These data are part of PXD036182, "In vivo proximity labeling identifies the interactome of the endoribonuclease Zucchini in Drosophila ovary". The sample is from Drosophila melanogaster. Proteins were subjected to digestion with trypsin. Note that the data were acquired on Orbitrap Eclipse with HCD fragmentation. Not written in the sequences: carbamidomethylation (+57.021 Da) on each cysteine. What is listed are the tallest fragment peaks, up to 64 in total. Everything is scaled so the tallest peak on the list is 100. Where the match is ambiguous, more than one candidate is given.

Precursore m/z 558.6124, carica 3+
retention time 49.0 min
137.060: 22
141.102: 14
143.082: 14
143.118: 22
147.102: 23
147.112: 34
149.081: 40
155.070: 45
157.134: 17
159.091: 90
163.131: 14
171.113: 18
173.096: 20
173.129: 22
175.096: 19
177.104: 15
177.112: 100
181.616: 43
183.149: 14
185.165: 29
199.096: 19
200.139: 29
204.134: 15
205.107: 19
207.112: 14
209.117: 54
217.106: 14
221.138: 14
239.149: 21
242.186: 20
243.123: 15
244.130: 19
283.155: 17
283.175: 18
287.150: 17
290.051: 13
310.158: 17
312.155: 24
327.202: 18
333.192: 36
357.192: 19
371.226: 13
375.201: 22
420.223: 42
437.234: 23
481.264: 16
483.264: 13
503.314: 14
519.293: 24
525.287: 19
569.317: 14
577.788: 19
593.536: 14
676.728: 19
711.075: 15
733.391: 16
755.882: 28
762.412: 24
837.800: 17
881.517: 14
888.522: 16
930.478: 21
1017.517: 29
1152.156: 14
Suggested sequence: YGWLHSGPAWVSWK (firm)
Modified residues: none; Formula: C83H108N20O18; Monoisotopic mass: 1672.8150 Da; Share of listed intensity explained: 24%
Fragment ions:
147.112	y_1
159.091	Imm-W
333.192	y_2
357.192	internal GWL
420.223	y_3
437.234	y_7^2+
519.293	y_4
577.788	y_10^2+
755.882	y_13^2+
930.478	y_8
1017.517	y_9